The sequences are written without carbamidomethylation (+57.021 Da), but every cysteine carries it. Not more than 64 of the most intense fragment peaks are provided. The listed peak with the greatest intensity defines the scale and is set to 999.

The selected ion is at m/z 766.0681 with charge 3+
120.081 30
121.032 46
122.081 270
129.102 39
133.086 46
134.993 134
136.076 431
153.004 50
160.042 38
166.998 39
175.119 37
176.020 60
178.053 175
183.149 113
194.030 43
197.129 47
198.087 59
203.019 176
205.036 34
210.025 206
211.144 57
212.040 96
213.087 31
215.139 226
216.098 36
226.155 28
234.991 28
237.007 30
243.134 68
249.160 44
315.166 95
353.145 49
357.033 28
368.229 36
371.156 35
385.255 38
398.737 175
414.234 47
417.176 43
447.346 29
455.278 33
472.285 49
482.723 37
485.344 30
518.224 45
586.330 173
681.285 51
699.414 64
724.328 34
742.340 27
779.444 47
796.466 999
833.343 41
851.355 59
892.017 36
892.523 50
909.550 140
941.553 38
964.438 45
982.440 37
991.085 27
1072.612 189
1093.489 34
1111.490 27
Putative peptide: ELPDGTFYSTLYLPINSPLR
Assignment confidence: 0.99
Modifications: none
Chemical formula: C107H162N24O32
Calculated mass: 2295.1787 Da
Precursor mass error: +1.6 ppm
Matched intensity: 59%
Cleavages seen: 10 of 19
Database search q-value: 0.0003
Protein match: Endoribonuclease Dicer (Dicer1, Q8R418)
Location: 657-676
Protein's organism: Mus musculus
Measured neutral mass: 2295.182 Da
Peak assignments: 175.119 (y1 +R), 385.255 (y3 +PL), 472.285 (y4 +S), 586.330 (y5 +N), 699.414 (y6 +I), 796.466 (y7 +P), 398.737 (y7^2), 909.550 (y8 +L), 455.278 (y8^2), 1072.612 (y9 +Y), 243.134 (b2 +EL), 1111.490 (b10), 368.229 (y3-17), 779.444 (y7-17), 892.523 (y8-17), 742.340 (b7-18), 1093.489 (b10-18), 215.139 (a2), 183.149 (internal LP-28), 211.144 (internal LP), 213.087 (internal PD), 315.166 (internal INS), 371.156 (internal PDGT), 518.224 (internal PDGTF), 681.285 (internal PDGTFY), 120.081 (immonium F), 136.076 (immonium Y)

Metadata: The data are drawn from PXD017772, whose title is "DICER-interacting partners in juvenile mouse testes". The sample was prepared from Mus musculus. Anti-DICER or rabbit IgG immunoprecipitation from 17–18 dpp testis lysate, on-bead trypsin digestion; Easy-nLC1200 C18 nanoLC, 30 min gradient, Q Exactive HF-X data-dependent HCD top10; Mascot/Proteome Discoverer search. Recorded for this sample: material: testis lysate; time: 17-18 days postpartum; treatment: anti-DICER immunoprecipitation; extract: immunoprecipitate, on-bead trypsin digest. Digestion was done with trypsin. MS instrument: Q Exactive HF-X | fragmentation: HCD.